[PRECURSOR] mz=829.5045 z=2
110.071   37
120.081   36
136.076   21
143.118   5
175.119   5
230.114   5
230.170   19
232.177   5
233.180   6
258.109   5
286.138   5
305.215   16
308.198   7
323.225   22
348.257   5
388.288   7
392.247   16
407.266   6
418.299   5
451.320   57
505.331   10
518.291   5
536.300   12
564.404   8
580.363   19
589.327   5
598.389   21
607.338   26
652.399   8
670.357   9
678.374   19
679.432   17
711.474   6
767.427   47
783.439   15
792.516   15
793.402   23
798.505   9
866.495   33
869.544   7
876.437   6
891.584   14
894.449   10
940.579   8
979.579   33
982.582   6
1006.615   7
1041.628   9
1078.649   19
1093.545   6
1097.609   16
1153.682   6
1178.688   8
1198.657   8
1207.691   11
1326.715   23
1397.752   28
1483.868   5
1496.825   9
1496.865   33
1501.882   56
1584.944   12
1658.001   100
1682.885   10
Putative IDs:
1) (+304.21)-SLFDVLVEK(+304.21) | high
Modified residues: a TMTpro tag on the N-terminus and a TMTpro tag on K9
Calculated mass: 1656.9948 Da
Error: -0.2 ppm
Share of listed intensity explained: 44%
Cleavages seen: 8 of 8
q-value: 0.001
Protein match: non-specific serine/threonine protein kinase (Srpk2, A0A8I6GM61)
Precursor neutral mass: 1656.994 Da
Order taken from the database: none
Assignments: 451.320 y1 | 580.363 y2 | 679.432 y3 | 792.516 y4 | 891.584 y5 | 1006.615 y6 | 1153.682 y7 | 392.247 b1 | 505.331 b2 | 652.399 b3 | 767.427 b4 | 866.495 b5 | 979.579 b6 | 1078.649 b7 | 1207.691 b8 | 1658.001 prec | 120.081 imm(F) | 305.215 intact tag

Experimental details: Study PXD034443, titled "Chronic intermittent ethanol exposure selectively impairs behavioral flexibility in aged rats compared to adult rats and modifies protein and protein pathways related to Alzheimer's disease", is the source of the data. Biological source: Rattus norvegicus. Sample conditions: material: hippocampus; time: young adult (8 weeks old at start); tmt mix: ethanol gavage and water gavage rats; fraction: 13. Proteins were cut into peptides with trypsin. Source instrument: Q Exactive HF.